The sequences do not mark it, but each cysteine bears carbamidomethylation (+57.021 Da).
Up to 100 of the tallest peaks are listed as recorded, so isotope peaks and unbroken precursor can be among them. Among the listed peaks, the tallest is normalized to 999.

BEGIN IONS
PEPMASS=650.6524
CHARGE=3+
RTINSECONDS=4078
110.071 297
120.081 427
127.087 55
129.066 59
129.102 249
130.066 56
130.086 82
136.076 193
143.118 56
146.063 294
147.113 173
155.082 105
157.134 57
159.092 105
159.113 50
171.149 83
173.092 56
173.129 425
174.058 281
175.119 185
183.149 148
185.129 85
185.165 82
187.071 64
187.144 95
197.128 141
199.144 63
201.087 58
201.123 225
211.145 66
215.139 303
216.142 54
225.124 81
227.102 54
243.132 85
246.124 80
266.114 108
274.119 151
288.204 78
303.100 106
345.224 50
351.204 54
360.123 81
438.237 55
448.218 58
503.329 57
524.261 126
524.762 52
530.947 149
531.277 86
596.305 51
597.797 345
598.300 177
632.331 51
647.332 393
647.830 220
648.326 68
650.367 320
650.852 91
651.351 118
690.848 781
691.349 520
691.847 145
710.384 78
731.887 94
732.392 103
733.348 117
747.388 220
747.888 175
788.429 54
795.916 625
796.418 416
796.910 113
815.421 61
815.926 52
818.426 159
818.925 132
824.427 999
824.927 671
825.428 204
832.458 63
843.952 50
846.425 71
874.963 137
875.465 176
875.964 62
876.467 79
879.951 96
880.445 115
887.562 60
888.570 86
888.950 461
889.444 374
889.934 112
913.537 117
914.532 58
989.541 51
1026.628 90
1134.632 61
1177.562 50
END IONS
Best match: [Acetyl]-MEGPLSVFGDRSTGEAVR
Confidence: near certain, 99%
Elemental formula: C82H132N24O29S | Monoisotopic mass: 1948.9313 Da | Error: +2.1 ppm | Matched intensity: 66% | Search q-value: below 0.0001 | Protein: T-complex protein 1 subunit alpha (Tcp1, P11983) | Residues: 1-18 | Organism: Mus musculus
Explained peaks: 120.081 = immonium F; 127.087 = int GP-CO; 146.063 = a1+; 155.082 = int GP; 173.092 = int EA-CO; 173.129 = int LS-CO; 174.058 = b1+; 175.119 = y1+; 183.149 = int PL-CO; 187.071 = int EG; 201.087 = int EA; 201.123 = int LS; 211.145 = int PL; 303.100 = b2+; 345.224 = y3+; 360.123 = b3+; 438.237 = y8++; 524.261 = y10++; 524.762 = y10++ 13C; 530.947 = y15+++; 531.277 = y15+++ 13C; 597.797 = y11++; 598.300 = y11++ 13C; 632.331 = y6+; 647.332 = y12++; 647.830 = y12++ 13C; 648.326 = y12++ 13C2; 690.848 = y13++; 691.349 = y13++ 13C; 691.847 = y13++ 13C2; 747.388 = y14++; 747.888 = y14++ 13C; 795.916 = y15++; 796.418 = y15++ 13C; 815.421 = y16-H2O++; 815.926 = y16-H2O++ 13C; 824.427 = y16++; 824.927 = y16++ 13C; 825.428 = y16++ 13C2; 875.465 = y8+; 876.467 = y8+ 13C; 879.951 = y17-H2O++; 880.445 = y17-NH3++; 888.950 = y17++; 889.444 = y17++ 13C; 1177.562 = y11-NH3+

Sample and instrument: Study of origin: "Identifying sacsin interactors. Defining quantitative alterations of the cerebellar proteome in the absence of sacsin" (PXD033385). The study covers Homo sapiens and Mus musculus. The sample: strain: C57BL/6; material: cerebellum; genotype: wild type; extract: whole tissue lysate (8 M urea); method: Orbitrap Exploris 480. The enzyme used for digestion was trypsin. Fragmentation technique: HCD.